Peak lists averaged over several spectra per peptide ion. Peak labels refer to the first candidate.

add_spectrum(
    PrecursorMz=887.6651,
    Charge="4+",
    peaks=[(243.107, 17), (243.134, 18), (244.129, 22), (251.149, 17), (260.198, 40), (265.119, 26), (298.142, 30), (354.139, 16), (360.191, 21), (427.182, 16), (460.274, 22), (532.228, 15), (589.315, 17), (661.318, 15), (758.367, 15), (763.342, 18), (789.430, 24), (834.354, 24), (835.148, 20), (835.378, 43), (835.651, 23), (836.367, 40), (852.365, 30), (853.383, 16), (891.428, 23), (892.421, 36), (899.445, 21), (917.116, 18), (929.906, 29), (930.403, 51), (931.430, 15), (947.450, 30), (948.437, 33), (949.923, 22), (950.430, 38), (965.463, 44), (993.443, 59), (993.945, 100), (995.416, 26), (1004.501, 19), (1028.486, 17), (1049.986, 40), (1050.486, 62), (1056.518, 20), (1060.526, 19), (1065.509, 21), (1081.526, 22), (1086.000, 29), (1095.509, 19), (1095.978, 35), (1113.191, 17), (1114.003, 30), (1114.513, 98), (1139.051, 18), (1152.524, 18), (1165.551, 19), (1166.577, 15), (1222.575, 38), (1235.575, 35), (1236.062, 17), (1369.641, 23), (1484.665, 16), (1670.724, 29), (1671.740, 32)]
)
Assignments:
260.198 → y2
460.274 → y4
589.315 → y5
899.445 → y7
1028.486 → y8
1165.551 → y9
1222.575 → y10
1369.641 → y11
1484.665 → y12
1670.724 → y14
892.421 → y15^2
949.923 → y16^2
993.443 → y17^2
1049.986 → y18^2
1114.003 → y20^2
1235.575 → y23^2
265.119 → b2
852.365 → b8
965.463 → b9
834.354 → b8-H2O
947.450 → b9-H2O
948.437 → b9-NH3
1060.526 → b10-H2O
950.430 → y16^2 isotope
993.945 → y17^2 isotope
1050.486 → y18^2 isotope
1236.062 → y23^2 isotope
1671.740 → y14 isotope
Peptide call: TYGSNSELLLGN(+0.98)AGAISDLGEDFGHEFYEAELK
Conf.: 99%
Chemical formula: C157H231N37O57 | Bond coverage: 19 of 32 | Stretches of unproven order: T1-Y2, G3-L8, G11-A13, G14-A15, G20-E21, F27-Y28, A30-E31, L32-K33

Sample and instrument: Sample species: Escherichia coli. The peptide ions were fragmented by HCD.